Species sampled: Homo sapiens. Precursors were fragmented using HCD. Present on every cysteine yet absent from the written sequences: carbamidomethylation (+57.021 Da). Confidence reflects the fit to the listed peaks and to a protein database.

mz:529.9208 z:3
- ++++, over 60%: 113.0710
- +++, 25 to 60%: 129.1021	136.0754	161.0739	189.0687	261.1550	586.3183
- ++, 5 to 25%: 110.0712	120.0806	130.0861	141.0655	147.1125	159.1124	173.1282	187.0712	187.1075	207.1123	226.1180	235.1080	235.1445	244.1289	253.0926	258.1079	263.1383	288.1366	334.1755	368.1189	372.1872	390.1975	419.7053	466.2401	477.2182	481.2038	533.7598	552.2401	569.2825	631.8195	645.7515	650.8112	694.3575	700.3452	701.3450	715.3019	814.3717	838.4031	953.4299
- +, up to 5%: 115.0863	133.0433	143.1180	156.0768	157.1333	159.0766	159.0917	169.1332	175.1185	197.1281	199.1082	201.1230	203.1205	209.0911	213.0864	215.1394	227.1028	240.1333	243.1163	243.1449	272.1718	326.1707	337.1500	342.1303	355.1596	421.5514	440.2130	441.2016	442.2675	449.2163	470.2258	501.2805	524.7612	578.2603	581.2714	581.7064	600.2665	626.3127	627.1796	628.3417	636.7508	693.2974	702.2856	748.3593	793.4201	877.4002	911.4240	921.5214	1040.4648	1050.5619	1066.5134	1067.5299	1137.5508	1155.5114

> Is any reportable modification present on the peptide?
No, none.

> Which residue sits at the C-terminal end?
The residue is lysine (K).

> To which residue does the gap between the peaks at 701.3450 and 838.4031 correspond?
The spacing of 137.0581 matches histidine (H), whose residue mass is 137.0589.

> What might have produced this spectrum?
GMVYALDHDPVENK (0.99)

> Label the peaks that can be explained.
[(110.0712, "H immonium"), (129.1021, "y1-H2O"), (130.0861, "y1-NH3"), (136.0754, "Y immonium"), (147.1125, "y1"), (161.0739, "a2"), (169.1332, "internal-PV-CO"), (189.0687, "b2"), (197.1281, "internal-PV"), (207.1123, "internal-YA-CO"), (213.0864, "internal-DP"), (235.1080, "internal-YA"), (235.1445, "internal-VY-CO"), (243.1449, "y2-H2O"), (244.1289, "y2-NH3"), (253.0926, "internal-DH"), (261.1550, "y2"), (263.1383, "internal-VY"), (288.1366, "b3"), (326.1707, "internal-PVE"), (334.1755, "internal-VYA"), (368.1189, "internal-DHD"), (372.1872, "y3-H2O"), (390.1975, "y3"), (419.7053, "y7²⁺"), (440.2130, "internal-PVEN"), (449.2163, "internal-HDPV"), (477.2182, "y8²⁺"), (481.2038, "internal-LDHD"), (533.7598, "y9²⁺"), (569.2825, "y10²⁺"), (586.3183, "y5"), (650.8112, "y11²⁺"), (700.3452, "y12²⁺"), (701.3450, "y6"), (838.4031, "y7"), (953.4299, "y8"), (1066.5134, "y9"), (1137.5508, "y10")]